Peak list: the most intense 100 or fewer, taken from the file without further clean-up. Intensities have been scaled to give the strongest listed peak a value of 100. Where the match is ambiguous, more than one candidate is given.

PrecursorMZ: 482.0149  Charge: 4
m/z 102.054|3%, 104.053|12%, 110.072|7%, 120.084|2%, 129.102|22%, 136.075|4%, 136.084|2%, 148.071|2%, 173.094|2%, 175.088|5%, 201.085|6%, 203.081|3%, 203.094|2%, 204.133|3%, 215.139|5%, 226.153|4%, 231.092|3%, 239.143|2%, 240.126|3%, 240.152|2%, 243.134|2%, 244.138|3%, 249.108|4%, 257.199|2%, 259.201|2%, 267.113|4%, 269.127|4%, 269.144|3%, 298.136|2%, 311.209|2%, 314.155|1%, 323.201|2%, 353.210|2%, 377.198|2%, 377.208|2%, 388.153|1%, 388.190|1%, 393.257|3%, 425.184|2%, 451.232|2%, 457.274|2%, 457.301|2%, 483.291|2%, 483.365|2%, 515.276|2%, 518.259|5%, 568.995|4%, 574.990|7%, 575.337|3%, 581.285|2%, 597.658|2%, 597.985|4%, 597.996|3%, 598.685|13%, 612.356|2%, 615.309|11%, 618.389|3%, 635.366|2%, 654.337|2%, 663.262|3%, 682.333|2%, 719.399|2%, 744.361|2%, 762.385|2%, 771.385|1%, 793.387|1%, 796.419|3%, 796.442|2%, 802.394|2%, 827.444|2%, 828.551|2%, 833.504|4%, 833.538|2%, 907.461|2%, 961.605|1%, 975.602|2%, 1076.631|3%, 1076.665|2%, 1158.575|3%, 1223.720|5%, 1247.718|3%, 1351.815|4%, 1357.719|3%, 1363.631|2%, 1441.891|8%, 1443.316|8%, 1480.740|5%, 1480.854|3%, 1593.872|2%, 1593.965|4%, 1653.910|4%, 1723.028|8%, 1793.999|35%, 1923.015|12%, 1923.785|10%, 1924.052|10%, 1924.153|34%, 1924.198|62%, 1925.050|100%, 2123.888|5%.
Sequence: MAEIEKFDKSKLKKTE
Match probability: 0.99
Mods: none; Chemical formula: C85H145N21O27S; Explained intensity: 40%; Cleavages seen: 12 of 15; Measured neutral mass: 1924.030 Da; Order not shown by the fragments: S10-K11, L12-K13, T15-E16
Interpreted peaks: 1925.05 -> p; 1794.00 -> y15; 598.69 -> y15³⁺; 104.05 -> immonium M; 1723.03 -> y14; 574.99 -> y14³⁺; 175.09 -> a2; 1223.72 -> y10; 249.11 -> y2; 1593.97 -> y13; 833.50 -> y7; 1351.82 -> y11; 1480.85 -> y12; 231.09 -> y2-H2O; 1076.63 -> y9; 244.14 -> y4-H2O²⁺; 618.39 -> y5; 203.08 -> b2; 102.05 -> immonium E; 612.36 -> y10²⁺; 120.08 -> immonium F; 581.29 -> b10-H2O²⁺; 654.34 -> b11²⁺; 377.21 -> y3; 961.61 -> y8

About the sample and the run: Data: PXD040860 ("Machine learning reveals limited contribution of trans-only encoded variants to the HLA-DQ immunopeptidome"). This sample is of Homo sapiens origin. Protease digestion: not performed. The instrument in this experiment was TripleTOF 5600.